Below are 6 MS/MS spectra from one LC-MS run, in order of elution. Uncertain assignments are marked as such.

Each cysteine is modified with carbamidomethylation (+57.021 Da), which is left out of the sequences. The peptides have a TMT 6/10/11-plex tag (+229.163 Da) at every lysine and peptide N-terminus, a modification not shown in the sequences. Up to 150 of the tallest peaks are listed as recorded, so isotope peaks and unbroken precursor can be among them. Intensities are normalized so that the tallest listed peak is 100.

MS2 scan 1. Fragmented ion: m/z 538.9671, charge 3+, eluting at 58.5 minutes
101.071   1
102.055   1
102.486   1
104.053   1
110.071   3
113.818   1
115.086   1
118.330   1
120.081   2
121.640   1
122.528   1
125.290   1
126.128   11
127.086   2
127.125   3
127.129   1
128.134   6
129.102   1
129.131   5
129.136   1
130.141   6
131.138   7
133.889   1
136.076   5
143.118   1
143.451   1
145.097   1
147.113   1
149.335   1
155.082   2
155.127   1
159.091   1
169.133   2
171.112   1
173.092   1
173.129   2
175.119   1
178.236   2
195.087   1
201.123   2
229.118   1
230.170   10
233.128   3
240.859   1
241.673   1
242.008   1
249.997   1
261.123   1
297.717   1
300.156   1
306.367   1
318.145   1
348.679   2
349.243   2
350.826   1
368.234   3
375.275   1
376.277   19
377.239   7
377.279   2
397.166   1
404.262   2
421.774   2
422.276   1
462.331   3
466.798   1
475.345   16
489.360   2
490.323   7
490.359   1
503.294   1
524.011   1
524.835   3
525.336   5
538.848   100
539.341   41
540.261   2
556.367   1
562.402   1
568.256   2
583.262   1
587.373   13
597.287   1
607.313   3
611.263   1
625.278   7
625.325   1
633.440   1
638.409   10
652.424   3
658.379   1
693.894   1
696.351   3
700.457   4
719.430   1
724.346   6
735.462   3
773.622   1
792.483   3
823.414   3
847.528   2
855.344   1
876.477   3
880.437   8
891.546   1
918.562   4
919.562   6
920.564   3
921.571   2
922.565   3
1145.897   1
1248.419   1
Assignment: no peptide assigned

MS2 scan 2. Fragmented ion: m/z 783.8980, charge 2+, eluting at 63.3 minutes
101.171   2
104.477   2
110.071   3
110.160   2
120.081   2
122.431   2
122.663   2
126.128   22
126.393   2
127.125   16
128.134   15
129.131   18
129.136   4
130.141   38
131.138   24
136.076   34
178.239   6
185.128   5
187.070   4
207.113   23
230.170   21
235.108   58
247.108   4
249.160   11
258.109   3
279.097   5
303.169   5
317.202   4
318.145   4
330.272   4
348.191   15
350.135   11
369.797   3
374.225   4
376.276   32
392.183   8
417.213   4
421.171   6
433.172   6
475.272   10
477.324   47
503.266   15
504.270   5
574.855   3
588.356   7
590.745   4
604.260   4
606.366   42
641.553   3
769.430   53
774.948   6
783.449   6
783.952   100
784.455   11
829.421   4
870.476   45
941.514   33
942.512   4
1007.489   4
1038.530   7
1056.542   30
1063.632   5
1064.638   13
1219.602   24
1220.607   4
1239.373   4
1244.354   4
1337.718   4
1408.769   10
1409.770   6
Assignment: no peptide assigned

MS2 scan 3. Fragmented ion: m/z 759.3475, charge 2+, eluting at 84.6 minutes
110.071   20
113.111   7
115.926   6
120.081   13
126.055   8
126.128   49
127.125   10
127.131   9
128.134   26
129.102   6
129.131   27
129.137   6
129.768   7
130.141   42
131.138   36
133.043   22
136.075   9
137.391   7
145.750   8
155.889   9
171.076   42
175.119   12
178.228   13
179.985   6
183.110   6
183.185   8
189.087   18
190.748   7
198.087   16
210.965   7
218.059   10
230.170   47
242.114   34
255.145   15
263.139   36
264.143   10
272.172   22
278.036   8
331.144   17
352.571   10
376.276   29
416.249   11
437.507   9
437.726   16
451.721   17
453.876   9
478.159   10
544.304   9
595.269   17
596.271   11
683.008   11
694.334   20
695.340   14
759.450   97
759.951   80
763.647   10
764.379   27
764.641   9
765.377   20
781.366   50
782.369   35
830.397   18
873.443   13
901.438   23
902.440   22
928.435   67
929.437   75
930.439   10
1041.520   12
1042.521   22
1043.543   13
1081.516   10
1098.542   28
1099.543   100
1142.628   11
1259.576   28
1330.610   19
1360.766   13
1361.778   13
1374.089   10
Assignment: no reliable match

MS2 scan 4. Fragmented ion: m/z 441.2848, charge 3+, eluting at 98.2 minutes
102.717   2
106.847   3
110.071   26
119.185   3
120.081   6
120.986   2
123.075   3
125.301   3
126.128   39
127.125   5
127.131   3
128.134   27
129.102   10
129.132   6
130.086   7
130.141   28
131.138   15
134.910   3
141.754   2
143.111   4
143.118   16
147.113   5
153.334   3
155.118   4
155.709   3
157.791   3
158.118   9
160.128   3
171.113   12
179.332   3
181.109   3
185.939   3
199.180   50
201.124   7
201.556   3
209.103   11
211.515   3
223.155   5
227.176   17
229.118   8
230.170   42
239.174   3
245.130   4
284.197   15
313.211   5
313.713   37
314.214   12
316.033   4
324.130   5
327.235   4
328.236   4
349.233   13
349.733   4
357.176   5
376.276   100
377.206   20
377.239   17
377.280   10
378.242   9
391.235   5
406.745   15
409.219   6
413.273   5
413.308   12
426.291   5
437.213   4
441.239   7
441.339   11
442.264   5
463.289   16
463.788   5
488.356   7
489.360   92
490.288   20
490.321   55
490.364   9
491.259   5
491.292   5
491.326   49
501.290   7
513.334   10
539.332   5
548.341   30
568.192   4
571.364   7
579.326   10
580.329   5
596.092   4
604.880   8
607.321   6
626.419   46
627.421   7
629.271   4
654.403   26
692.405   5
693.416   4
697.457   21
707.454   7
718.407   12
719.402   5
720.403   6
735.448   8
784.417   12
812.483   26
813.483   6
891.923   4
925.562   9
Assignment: unknown

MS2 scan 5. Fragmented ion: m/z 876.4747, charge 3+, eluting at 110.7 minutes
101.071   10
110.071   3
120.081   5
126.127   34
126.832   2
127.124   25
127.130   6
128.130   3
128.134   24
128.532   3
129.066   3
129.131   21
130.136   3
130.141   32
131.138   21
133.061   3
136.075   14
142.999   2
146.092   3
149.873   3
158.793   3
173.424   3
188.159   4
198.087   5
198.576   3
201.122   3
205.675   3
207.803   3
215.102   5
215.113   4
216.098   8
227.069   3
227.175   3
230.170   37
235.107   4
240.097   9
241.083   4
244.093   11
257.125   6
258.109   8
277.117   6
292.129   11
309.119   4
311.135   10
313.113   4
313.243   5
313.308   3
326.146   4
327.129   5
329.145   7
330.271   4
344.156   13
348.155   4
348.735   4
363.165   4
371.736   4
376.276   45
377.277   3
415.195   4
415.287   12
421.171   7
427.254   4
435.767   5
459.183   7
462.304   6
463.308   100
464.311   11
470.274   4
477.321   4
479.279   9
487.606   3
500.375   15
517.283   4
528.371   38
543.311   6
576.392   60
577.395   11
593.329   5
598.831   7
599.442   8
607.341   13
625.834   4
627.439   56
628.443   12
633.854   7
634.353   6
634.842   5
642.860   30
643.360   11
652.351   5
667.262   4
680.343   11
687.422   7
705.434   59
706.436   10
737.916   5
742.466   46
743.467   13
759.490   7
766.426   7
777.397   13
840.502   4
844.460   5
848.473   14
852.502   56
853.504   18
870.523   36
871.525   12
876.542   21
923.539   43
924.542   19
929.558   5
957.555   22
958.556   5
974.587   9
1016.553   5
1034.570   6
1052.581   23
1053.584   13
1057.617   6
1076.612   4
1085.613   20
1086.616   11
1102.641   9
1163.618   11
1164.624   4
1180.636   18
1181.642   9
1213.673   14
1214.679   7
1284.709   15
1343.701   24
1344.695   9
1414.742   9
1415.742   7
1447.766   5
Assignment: no peptide assigned

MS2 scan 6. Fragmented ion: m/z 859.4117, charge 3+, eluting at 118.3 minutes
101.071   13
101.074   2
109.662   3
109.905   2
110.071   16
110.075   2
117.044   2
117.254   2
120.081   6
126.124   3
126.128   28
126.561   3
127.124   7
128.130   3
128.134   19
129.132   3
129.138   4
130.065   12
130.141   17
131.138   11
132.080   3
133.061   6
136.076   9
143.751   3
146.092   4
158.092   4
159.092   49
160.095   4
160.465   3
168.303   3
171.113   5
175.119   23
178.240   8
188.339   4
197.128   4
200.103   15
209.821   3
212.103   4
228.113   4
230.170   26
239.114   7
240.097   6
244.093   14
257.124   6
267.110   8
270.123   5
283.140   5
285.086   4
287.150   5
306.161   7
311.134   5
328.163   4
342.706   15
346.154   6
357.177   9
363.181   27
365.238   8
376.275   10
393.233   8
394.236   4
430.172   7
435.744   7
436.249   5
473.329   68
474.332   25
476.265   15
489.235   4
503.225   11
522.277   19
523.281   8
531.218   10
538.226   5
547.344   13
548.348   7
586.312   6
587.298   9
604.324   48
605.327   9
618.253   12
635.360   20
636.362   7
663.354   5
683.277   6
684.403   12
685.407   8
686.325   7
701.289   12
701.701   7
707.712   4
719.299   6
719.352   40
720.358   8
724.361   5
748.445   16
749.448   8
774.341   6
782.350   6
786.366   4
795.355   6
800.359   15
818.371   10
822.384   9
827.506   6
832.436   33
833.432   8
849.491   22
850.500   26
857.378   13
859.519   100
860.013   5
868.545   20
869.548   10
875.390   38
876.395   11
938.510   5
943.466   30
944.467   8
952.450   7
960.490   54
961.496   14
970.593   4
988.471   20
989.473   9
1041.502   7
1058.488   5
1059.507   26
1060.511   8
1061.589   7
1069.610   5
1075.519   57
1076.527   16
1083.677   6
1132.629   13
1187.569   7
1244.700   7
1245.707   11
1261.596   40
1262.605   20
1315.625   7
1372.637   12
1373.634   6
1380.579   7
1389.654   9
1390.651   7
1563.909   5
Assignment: unknown

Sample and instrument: Species: Felis catus. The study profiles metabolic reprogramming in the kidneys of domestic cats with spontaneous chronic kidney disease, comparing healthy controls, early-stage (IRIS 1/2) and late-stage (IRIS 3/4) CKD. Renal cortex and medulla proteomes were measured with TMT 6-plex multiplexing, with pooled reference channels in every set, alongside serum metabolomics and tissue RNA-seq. Sample details: material: kidney medulla. Digest: trypsin. Tandem mass spectra were obtained on Orbitrap Fusion Lumos.